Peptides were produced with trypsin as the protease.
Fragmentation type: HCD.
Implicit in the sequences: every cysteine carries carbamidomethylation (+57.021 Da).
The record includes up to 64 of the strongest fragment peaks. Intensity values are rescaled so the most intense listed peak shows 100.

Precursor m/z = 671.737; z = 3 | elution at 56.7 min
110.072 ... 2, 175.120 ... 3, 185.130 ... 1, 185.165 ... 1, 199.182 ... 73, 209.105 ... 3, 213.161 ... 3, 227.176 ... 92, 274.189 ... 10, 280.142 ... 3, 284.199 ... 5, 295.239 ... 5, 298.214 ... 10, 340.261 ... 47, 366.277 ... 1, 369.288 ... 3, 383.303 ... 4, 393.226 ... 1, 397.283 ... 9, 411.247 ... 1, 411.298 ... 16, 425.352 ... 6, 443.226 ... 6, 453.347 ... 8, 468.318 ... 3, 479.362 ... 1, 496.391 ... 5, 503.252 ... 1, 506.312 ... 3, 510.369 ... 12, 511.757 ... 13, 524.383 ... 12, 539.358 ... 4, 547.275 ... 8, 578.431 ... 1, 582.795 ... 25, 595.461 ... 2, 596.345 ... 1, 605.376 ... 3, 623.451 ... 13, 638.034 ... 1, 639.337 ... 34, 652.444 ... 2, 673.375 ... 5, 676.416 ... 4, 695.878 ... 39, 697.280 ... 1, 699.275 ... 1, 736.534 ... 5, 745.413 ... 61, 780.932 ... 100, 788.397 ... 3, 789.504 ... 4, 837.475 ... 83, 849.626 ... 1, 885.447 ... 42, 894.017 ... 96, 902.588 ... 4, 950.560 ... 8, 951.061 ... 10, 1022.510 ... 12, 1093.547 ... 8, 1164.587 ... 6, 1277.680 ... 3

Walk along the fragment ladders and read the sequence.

At charge 3+, a precursor m/z of 671.737 gives a neutral mass of 2012.189 Da.

The y ions, taken from the C-terminus, build up from water plus a proton (19.018):
y1 175.120: +156.102 = R
y2 274.189: +99.069 = V
y? 788.397: +514.208 = a gap, left open
y? 885.447: +97.050 = P
y? 1022.510: +137.063 = H
y? 1093.547: +71.037 = A
y? 1164.587: +71.040 = A
From the final y ion to the full peptide (MH+): 848.61 = a gap, left open

b ladder, starting at 1.007 for a proton, read from the N-terminus:
b2 227.176: +226.169 = a mass that would fit L/I + L/I
b3 340.261: +113.085 = L/I
b4 453.347: +113.086 = L/I
b5 524.383: +71.036 = A
b6 623.451: +99.068 = V
b7 736.534: +113.083 = L/I
b8 849.626: +113.092 = L/I

Reading, N- to C-terminus: {226.169}LLAVLLAAHP{514.208}VR (unresolved stretches are given as masses). Leu and Ile weigh the same, so both are written L.

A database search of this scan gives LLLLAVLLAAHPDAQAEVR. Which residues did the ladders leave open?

The gap of 226.169 is LL, calculated 226.168.
The gap of 514.208 is DAQAE, calculated 514.202.
Calculated mass 2012.178 Da; observed 2012.189 Da.

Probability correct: 0.99
Fragment assignments: 780.932 is y15^2 | 894.017 is y17^2 | 227.176 is b2 | 837.475 is y16^2 | 199.182 is a2 | 745.413 is y14^2 | 340.261 is b3 | 885.447 is y8 | 695.878 is y13^2 | 639.337 is y12^2 | 582.795 is y11^2 | 411.298 is LLLA internal | 623.451 is b6 | 511.757 is y9^2 | 1022.510 is y9 | 524.383 is b5 | 951.061 is y18^2+i | 298.214 is LLA internal | 274.189 is y2 | 397.283 is LLAV internal | 950.560 is y18^2 | 453.347 is b4 | 1093.547 is y10 | 547.275 is y10^2 | 1164.587 is y11 | 425.352 is a4 | 443.226 is y8^2 | 736.534 is b7 | 284.199 is LAV internal | 496.391 is a5 | 209.105 is AH internal | 280.142 is AAH internal | 788.397 is y7 | 175.120 is y1 | 213.161 is VL internal | 595.461 is a6 | 110.072 is Imm-H | 393.226 is LAAH internal | 849.626 is b8 | 185.165 is VL-CO internal | 185.130 is LA internal | 596.345 is y17^3